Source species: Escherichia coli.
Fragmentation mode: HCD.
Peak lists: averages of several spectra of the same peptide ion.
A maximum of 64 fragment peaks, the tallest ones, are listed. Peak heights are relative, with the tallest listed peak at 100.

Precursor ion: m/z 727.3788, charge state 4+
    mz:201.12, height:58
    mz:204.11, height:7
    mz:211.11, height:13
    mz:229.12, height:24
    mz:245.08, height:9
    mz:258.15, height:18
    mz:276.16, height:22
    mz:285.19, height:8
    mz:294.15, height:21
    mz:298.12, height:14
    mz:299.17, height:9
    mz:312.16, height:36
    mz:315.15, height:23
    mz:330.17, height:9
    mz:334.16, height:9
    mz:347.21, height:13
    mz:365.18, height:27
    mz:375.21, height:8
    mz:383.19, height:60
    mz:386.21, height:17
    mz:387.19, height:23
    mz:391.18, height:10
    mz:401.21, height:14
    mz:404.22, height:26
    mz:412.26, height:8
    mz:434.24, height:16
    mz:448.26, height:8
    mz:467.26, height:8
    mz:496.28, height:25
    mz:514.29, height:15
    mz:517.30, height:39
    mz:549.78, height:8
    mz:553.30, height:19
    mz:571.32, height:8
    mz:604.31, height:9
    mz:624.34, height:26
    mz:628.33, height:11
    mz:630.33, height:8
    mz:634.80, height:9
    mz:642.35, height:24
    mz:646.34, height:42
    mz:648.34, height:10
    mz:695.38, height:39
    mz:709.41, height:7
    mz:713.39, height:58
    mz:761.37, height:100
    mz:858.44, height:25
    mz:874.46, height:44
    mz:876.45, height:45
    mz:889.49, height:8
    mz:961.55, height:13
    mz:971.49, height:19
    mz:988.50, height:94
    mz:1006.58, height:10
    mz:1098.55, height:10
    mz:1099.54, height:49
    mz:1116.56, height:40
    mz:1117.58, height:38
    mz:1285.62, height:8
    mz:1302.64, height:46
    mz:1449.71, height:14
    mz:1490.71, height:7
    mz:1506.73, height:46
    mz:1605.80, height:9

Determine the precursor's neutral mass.
Applying (m/z − 1.00728) × 4 yields 2905.486 Da.

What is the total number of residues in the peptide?
Number of residues: 27.

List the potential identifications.
1) EVTALGAAYLAGLAVGFWQNLDELQEK	0.99

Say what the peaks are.
m/z 761.37: y6
m/z 988.50: y8
m/z 383.19: b4-H2O
m/z 201.12: a2
m/z 713.39: b8
m/z 1099.54: y9-NH3
m/z 1302.64: y10
m/z 1506.73: y12
m/z 876.45: b9
m/z 874.46: y7
m/z 646.34: y5
m/z 1116.56: y9
m/z 695.38: b8-H2O
m/z 517.30: y4
m/z 1117.58: y9 M+1
m/z 312.16: b3-H2O
m/z 404.22: y3
m/z 624.34: b7-H2O
m/z 858.44: b9-H2O
m/z 496.28: b5-H2O
m/z 229.12: b2
m/z 642.35: b7
m/z 315.15: WQ internal
m/z 387.19: y3-NH3
m/z 276.16: y2
m/z 553.30: b6-H2O
m/z 258.15: y2-H2O
m/z 386.21: y3-H2O
m/z 514.29: b5
m/z 401.21: b4
m/z 1449.71: y11
m/z 211.11: b2-H2O
m/z 628.33: y5-H2O
m/z 391.18: GFW internal
m/z 1098.55: y9-H2O
m/z 1605.80: y13
m/z 245.08: DE internal
m/z 334.16: FW internal
m/z 330.17: b3
m/z 375.21: AVGF internal
m/z 571.32: b6
m/z 1285.62: y10-NH3
m/z 549.78: y9-H2O++

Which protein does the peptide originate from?
Glycerol kinase (glpK, P0A6F3), residues 438 to 464.